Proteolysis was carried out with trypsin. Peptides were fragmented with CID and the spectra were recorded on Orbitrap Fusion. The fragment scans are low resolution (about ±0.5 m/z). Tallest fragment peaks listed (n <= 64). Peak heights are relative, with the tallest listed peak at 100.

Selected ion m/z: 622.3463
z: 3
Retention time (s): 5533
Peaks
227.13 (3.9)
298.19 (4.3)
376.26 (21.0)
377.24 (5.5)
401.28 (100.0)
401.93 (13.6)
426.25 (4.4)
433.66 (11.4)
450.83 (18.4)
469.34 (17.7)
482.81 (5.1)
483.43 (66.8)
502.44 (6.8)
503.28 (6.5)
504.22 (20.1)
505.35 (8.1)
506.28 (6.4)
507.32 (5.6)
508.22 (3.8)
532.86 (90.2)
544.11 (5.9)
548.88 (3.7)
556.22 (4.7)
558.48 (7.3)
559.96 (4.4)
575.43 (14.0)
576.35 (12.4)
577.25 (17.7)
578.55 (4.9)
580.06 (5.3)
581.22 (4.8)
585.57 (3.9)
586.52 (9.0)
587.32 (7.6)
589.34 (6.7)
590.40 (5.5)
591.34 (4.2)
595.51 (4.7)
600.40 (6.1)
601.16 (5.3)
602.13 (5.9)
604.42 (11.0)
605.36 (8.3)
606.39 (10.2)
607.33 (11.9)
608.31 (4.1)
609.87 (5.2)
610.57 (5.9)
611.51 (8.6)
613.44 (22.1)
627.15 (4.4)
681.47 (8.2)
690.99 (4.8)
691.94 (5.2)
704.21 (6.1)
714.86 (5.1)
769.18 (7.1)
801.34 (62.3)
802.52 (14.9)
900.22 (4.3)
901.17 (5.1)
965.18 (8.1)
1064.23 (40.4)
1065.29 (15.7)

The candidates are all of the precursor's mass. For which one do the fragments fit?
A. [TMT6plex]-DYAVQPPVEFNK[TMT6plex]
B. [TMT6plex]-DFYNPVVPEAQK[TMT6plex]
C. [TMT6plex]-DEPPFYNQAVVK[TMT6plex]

The answer is B.

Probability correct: 0.99
Peak identities: y1 376.26, y1 iso1 377.24, y5^2 401.28, b5^2 433.66, y6^2 450.83, b6^2 483.43, y2 504.22, y2 iso1 505.35, b7^2 532.86, y8^2 548.88, y3 575.43, a3 627.15, b10^2 681.47, y4 704.21, b4 769.18, y5 801.34, y5 iso1 802.52, b6 965.18, b7 1064.23, b7 iso1 1065.29